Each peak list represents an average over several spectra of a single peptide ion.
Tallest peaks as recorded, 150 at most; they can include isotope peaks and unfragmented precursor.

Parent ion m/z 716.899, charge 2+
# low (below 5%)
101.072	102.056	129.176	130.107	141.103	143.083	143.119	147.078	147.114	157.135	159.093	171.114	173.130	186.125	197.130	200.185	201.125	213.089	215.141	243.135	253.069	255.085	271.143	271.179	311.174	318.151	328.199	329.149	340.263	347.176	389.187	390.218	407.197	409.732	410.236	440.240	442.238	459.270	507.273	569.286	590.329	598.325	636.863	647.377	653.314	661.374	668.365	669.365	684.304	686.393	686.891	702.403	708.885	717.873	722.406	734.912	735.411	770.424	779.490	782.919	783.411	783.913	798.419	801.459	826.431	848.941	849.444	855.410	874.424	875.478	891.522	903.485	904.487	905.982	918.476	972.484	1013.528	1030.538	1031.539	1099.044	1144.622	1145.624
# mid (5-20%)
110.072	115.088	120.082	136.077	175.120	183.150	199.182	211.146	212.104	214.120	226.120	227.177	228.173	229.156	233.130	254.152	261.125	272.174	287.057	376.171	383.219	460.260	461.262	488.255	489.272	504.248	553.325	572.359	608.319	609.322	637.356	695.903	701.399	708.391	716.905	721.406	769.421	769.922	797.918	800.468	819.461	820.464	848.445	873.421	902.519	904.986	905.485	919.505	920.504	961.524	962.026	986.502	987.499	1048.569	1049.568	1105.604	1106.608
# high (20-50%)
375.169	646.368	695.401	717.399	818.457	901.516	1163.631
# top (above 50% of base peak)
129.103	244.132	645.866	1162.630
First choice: [+43.0058]-VKGGFTVELNGIR
P(correct): 0.98
Next best: n/a
PTMs: carbamylation on the N-terminus | Explained intensity: 29% | Protein's organism: Escherichia coli | Stretches of unproven order: G4-F5, N10-I12
Matched peaks: 175.120: y1 | 459.270: y4 | 572.359: y5 | 701.399: y6 | 800.468: y7 | 901.516: y8 | 1105.604: y10 | 1162.630: y11 | 645.866: y12^2+ | 143.083: b1 | 271.179: b2 | 328.199: b3 | 1144.622: y11-18 | 636.863: y12-18^2+ | 637.356: y12-17^2+ | 254.152: b2-17 | 311.174: b3-17 | 115.088: a1 | 708.391: prec-17^2+ | 716.905: prec^2+ | 390.218: int KGGF | 102.056: immonium E | 120.082: immonium F | 646.368: y12^2+ isotope | 702.403: y6 isotope | 708.885: prec-17^2+ isotope | 801.459: y7 isotope | 902.519: y8 isotope | 1106.608: y10 isotope | 1145.624: y11-18 isotope | 1163.631: y11 isotope

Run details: Species: Escherichia coli. Method used for fragmentation: HCD.